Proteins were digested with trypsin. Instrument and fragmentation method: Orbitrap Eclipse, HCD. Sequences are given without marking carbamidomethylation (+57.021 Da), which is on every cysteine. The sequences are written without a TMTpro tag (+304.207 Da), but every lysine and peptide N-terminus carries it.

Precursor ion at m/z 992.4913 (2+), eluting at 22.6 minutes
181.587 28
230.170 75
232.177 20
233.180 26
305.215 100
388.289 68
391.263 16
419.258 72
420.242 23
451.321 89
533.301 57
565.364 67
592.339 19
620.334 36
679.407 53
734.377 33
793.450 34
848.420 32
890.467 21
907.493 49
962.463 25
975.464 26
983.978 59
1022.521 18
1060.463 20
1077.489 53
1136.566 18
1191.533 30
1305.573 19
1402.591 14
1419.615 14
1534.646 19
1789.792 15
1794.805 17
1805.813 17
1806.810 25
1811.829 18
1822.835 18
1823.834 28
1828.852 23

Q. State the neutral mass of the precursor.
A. 1982.968 Da, which is the difference m/z − 1.00728 multiplied by 2.

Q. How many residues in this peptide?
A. It has 12 residues.

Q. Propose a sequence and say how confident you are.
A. NNSNNNDNNNNK (confident, 99%)

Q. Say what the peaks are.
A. 305.215 is cleaved tag, 391.263 is a1, 419.258 is b1, 451.321 is y1, 533.301 is b2, 565.364 is y2, 592.339 is a3, 620.334 is b3, 679.407 is y3, 734.377 is b4, 793.450 is y4, 848.420 is b5, 890.467 is y5-NH3, 907.493 is y5, 962.463 is b6, 983.978 is p-NH3^2, 1022.521 is y6, 1060.463 is b7-NH3, 1077.489 is b7, 1136.566 is y7, 1191.533 is b8, 1305.573 is b9, 1402.591 is b10-NH3, 1419.615 is b10

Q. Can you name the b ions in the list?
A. b1, b2, b3, b4, b5, b6, b7, b8, b9 and b10.

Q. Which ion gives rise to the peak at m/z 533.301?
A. That peak, m/z 533.301, is b2: the first 2 residues (NN), charge 1+.